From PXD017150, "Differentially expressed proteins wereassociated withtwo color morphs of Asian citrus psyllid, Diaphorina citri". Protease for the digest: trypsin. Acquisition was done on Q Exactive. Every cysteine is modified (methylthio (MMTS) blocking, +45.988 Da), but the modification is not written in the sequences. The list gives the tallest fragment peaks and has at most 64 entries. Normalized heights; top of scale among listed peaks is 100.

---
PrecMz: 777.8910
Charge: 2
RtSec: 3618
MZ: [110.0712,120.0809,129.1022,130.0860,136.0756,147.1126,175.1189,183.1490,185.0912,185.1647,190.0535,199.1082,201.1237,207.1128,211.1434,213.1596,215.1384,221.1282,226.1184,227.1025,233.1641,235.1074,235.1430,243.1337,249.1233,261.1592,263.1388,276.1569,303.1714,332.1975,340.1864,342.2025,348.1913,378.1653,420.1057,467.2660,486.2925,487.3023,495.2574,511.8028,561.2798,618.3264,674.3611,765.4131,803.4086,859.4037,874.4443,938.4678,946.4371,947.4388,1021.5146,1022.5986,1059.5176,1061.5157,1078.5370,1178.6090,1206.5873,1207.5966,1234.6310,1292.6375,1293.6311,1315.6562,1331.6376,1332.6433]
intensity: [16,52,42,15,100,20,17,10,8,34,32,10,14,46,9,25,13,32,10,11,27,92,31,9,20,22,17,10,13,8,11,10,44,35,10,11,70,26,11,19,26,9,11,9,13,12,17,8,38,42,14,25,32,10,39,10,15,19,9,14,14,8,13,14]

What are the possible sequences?
- YVDVGFAELPGMTR, 90%

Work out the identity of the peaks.
- Imm-Y, 136.08
- Imm-F, 120.08
- y10, 1078.54
- b3, 378.17
- a2, 235.14
- y5, 561.28
- y8, 874.44
- y1, 175.12
- b2, 263.14
- y12 13C, 1293.63
- y12, 1292.64
- y9, 1021.51
- y7, 803.41
- int(ELP), 340.19
- y6, 674.36
- y10-NH3, 1061.52

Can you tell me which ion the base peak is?
The peak at m/z 136.0756 is assigned to Imm-Y, which represents the immonium ion of tyrosine.

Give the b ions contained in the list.
b2 and b3.

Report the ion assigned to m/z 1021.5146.
The ion y9 accounts for m/z 1021.5146: the last 9 residues (FAELPGMTR), charge 1+.